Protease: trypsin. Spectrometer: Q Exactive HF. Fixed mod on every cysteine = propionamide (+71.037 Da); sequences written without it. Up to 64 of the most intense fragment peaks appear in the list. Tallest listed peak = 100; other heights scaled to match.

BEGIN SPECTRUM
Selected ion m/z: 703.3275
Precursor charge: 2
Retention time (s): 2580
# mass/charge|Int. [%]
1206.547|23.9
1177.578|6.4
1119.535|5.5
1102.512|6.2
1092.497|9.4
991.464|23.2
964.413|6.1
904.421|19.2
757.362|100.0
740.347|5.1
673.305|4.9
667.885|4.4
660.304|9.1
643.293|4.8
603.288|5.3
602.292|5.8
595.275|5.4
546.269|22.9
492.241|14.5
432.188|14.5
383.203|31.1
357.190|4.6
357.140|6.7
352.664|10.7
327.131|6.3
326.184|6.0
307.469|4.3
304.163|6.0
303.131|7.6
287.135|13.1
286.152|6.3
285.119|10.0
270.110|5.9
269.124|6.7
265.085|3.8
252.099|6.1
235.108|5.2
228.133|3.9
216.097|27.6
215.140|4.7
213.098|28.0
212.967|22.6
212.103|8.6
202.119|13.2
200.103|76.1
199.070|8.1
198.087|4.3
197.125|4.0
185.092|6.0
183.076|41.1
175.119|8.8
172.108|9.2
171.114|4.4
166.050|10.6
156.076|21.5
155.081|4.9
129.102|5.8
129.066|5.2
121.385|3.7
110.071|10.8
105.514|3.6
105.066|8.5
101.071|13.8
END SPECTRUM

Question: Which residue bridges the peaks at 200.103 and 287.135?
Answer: Observed 87.032, residue mass 87.032, matched to serine (S).

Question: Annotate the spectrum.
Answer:
156.076 → y1
213.098 → y2
326.184 → y3
383.203 → y4
546.269 → y5
660.304 → y6
757.362 → y7
904.421 → y8
991.464 → y9
1119.535 → y10
1206.547 → y11
200.103 → b2
287.135 → b3
643.293 → y6-NH3
740.347 → y7-NH3
595.275 → y11-NH3++
183.076 → b2-NH3
269.124 → b3-H2O
270.110 → b3-NH3
172.108 → a2
171.114 → int. GL
198.087 → int. QS-H2O
212.103 → int. PN
216.097 → int. QS
228.133 → int. GLG
235.108 → int. SF
285.119 → int. SQS-H2O
303.131 → int. SQS
432.188 → int. PNYG
602.292 → int. PNYGLG
101.071 → imm. Q
110.071 → imm. H

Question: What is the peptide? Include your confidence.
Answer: {"AQSQSFPNYGLGH": "99%"}

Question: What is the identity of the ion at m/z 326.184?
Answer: mz=326.184; ion=y3; description=the last 3 residues (LGH), charge 1+

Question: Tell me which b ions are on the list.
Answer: b2 and b3.

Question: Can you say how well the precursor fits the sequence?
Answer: Compared with the calculated m/z (703.3284), the error amounts to -1.3 ppm.